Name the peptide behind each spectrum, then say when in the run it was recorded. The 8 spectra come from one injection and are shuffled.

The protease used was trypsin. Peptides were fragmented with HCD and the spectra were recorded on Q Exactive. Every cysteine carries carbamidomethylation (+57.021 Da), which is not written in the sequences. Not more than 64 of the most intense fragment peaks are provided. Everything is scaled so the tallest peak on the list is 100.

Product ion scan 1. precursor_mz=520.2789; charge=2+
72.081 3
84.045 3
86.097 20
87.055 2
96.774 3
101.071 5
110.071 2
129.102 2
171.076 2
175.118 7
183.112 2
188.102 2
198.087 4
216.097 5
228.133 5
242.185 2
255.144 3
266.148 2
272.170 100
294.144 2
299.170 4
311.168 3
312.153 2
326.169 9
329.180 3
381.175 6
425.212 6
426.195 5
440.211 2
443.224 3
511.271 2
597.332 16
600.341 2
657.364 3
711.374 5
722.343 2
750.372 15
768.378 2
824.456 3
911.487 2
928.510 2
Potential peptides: {"QSINPLDPR": "99%"}
Ions assigned: 84.05 (imm. Q-17) | 86.10 (imm. L/I) | 87.06 (imm. N) | 101.07 (a1) | 175.12 (y1) | 188.10 (a2) | 198.09 (b2-18) | 216.10 (b2) | 228.13 (internal IN) | 255.14 (y2-17) | 272.17 (y2) | 299.17 (y5^2) | 311.17 (b3-18) | 312.15 (b3-17) | 326.17 (internal PLD) | 329.18 (b3) | 425.21 (b4-18) | 426.20 (b4-17) | 440.21 (internal NPLD) | 443.22 (b4) | 511.27 (precursor-18^2) | 597.33 (y5) | 711.37 (y6) | 750.37 (b7-18) | 768.38 (b7) | 824.46 (y7) | 911.49 (y8)
Recorded at 116.4 min

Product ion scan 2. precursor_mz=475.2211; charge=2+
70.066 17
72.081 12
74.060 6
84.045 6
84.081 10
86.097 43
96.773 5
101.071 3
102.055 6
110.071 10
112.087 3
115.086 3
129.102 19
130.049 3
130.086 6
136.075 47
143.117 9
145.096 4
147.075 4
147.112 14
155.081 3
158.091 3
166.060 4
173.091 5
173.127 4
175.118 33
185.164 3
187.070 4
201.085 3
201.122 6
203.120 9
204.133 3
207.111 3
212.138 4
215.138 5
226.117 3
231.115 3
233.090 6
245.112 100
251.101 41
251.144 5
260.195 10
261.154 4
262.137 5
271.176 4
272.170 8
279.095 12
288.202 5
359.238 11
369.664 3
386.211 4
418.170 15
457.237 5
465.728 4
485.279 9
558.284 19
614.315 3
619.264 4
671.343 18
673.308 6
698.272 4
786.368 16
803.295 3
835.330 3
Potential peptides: {"YDGEVNPR": "99%"}
Ions assigned: 70.07 (imm. P) | 72.08 (imm. V) | 84.05 (imm. E-18) | 102.06 (imm. E) | 112.09 (imm. R-17) | 136.08 (imm. Y) | 158.09 (y1-17) | 175.12 (y1) | 251.10 (a2) | 272.17 (y2) | 279.10 (b2) | 386.21 (y3) | 485.28 (y4) | 614.32 (y5) | 671.34 (y6) | 786.37 (y7)
Recorded at 59.7 min

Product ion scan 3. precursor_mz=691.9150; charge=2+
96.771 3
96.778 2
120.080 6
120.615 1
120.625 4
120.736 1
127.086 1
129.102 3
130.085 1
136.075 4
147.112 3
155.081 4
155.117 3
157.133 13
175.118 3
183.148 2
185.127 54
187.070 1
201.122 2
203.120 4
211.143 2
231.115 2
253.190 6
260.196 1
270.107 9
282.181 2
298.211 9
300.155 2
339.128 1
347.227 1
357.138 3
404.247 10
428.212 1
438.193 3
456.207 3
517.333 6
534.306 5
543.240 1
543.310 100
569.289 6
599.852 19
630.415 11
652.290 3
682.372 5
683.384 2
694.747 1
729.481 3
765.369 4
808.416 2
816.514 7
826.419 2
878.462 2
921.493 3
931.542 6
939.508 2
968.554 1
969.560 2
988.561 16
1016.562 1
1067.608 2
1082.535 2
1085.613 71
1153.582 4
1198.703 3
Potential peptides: {"LALPGDSVLIGSLK": "99%"}
Ions assigned: 127.09 (internal PG-28) | 129.10 (y1-18) | 130.09 (y1-17) | 147.11 (y1) | 155.08 (internal PG) | 157.13 (a2) | 183.15 (internal LP-28) | 185.13 (b2) | 201.12 (internal SL) | 211.14 (internal LP) | 260.20 (y2) | 270.11 (internal PGD) | 282.18 (internal ALP) | 298.21 (b3) | 347.23 (y3) | 357.14 (internal PGDS) | 404.25 (y4) | 456.21 (internal PGDSV) | 517.33 (y5) | 534.31 (y11-18^2) | 543.31 (y11^2) | 569.29 (internal PGDSVL) | 599.85 (y12^2) | 630.42 (y6) | 729.48 (y7) | 816.51 (y8) | 931.54 (y9) | 988.56 (y10) | 1067.61 (y11-18) | 1085.61 (y11) | 1198.70 (y12)
Another precursor seems to contribute: VMAGFIIGFDGEK (2+), giving 231.12 (b2) | 652.29 (y6) | 765.37 (y7) | 878.46 (y8) | 1153.58 (y11)
Recorded at 194.9 min

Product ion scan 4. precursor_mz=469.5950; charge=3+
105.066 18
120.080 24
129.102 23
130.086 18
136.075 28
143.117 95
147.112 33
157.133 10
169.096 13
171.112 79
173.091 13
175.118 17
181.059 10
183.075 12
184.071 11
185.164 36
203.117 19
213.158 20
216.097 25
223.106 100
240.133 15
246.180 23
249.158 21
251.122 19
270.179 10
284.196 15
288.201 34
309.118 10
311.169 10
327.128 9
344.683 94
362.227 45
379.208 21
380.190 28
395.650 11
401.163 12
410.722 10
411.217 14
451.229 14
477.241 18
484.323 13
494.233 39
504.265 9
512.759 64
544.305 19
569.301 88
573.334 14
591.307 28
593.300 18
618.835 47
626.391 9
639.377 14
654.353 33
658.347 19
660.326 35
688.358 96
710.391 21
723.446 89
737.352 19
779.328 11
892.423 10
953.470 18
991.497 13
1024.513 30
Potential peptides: {"VAVLADQHNNVVK": "99%"}
Ions assigned: 129.10 (y1-18) | 130.09 (y1-17) | 143.12 (a2) | 147.11 (y1) | 171.11 (b2) | 246.18 (y2) | 270.18 (b3) | 284.20 (internal AVL) | 411.22 (y7-17^2) | 477.24 (y8^2) | 512.76 (y9^2) | 569.30 (y10^2) | 573.33 (y5) | 618.84 (y11^2) | 654.35 (y12^2) | 710.39 (y6) | 953.47 (y8) | 1024.51 (y9)
Recorded at 84.2 min

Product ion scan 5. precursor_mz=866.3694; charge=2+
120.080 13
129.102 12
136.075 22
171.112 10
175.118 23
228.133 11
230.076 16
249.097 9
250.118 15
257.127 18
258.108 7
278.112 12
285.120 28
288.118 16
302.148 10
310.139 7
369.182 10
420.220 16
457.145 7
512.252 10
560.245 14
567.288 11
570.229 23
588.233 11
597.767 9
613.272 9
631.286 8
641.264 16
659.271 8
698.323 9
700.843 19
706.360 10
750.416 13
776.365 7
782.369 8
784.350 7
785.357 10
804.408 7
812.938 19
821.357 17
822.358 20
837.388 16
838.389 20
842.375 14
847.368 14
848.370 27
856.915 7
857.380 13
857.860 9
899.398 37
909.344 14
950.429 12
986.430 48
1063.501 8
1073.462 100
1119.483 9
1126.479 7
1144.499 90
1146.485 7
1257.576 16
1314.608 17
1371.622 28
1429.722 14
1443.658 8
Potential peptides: {"GDGMGGLASSGGSMFSSAR": "99%"}
Ions assigned: 120.08 (imm. F) | 171.11 (internal GL) | 175.12 (y1) | 228.13 (internal GGL) | 230.08 (b3) | 420.22 (y4) | 457.15 (b6-18) | 560.25 (a7) | 567.29 (y5) | 570.23 (b7-18) | 588.23 (b7) | 631.29 (a8) | 641.26 (b8-18) | 659.27 (b8) | 698.32 (y6) | 785.36 (y7) | 842.38 (y8) | 857.86 (precursor-17^2) | 899.40 (y9) | 986.43 (y10) | 1073.46 (y11) | 1126.48 (y12-18) | 1144.50 (y12) | 1257.58 (y13) | 1314.61 (y14) | 1371.62 (y15)
Recorded at 151.4 min

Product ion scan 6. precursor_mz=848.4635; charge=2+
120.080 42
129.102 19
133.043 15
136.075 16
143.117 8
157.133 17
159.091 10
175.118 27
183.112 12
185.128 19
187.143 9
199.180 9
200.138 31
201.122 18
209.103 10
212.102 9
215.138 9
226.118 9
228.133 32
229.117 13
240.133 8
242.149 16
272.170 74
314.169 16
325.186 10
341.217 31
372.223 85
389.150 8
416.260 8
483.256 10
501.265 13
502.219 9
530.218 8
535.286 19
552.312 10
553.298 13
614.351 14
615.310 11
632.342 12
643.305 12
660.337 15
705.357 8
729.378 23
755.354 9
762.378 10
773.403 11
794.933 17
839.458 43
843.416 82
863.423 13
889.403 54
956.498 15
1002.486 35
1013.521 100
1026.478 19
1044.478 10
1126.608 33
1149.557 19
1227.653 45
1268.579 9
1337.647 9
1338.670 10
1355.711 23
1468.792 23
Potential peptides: {"QVLQTIGLPLEEAER": "98%"}
Ions assigned: 175.12 (y1) | 200.14 (a2) | 228.13 (b2) | 341.22 (b3) | 552.31 (b5-18) | 553.30 (b5-17) | 839.46 (precursor-18^2) | 843.42 (y7) | 956.50 (y8) | 1013.52 (y9) | 1126.61 (y10) | 1227.65 (y11) | 1355.71 (y12) | 1468.79 (y13)
Recorded at 182.8 min

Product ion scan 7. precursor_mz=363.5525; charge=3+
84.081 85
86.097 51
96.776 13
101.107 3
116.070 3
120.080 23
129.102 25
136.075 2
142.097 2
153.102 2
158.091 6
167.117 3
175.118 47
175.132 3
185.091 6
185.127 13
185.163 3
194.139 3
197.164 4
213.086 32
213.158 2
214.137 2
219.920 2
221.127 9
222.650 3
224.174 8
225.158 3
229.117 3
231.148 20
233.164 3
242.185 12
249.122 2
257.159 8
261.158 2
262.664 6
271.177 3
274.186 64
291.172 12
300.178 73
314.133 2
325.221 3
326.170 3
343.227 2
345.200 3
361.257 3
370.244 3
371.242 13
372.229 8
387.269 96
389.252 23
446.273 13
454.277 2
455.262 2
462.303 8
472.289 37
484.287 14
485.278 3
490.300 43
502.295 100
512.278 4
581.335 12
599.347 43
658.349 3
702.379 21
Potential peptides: {"KLFTPDLVR": "99%"}
Ions assigned: 84.08 (imm. K-17) | 86.10 (imm. L/I) | 101.11 (a1) | 120.08 (imm. F) | 158.09 (y1-17) | 175.12 (y1) | 185.09 (internal PD-28) | 185.16 (internal LV-28) | 194.14 (y3^2) | 213.09 (internal PD) | 213.16 (internal LV) | 221.13 (internal FT-28) | 224.17 (b2-18) | 225.16 (b2-17) | 229.12 (internal DL) | 233.16 (internal LF-28) | 242.19 (b2) | 249.12 (internal FT) | 257.16 (y2-17) | 261.16 (internal LF) | 274.19 (y2) | 291.17 (y5-18^2) | 300.18 (y5^2) | 314.13 (internal TPD) | 326.17 (internal PDL) | 361.26 (a3) | 370.24 (y3-17) | 371.24 (b3-18) | 372.23 (b3-17) | 387.27 (y3) | 389.25 (b3) | 462.30 (a4) | 472.29 (b4-18) | 484.29 (y4-18) | 490.30 (b4) | 502.30 (y4) | 581.34 (y5-18) | 599.35 (y5) | 702.38 (b6)
Recorded at 129.7 min

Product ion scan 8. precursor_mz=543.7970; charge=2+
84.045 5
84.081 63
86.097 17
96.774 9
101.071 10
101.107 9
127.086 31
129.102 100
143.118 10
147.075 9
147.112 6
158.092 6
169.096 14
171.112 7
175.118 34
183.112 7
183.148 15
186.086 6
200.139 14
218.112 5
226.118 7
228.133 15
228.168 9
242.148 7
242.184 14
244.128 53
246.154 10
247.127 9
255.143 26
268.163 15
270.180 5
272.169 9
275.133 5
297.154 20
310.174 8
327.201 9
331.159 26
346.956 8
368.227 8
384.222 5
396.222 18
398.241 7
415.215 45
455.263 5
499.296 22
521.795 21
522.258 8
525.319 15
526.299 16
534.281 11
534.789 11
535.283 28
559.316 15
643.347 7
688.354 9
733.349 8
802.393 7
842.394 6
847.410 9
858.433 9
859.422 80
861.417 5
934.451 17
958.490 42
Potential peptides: {"KVGNEALAER": "99%"}
Ions assigned: 84.05 (imm. E-18) | 84.08 (imm. K-17) | 86.10 (imm. L/I) | 101.11 (a1) | 158.09 (y1-17) | 175.12 (y1) | 228.17 (b2) | 268.16 (b3-17) | 534.79 (precursor-18^2) | 535.28 (precursor-17^2) | 559.32 (y5) | 688.35 (y6) | 802.39 (y7) | 842.39 (y8-17) | 859.42 (y8) | 958.49 (y9)
Recorded at 56.7 min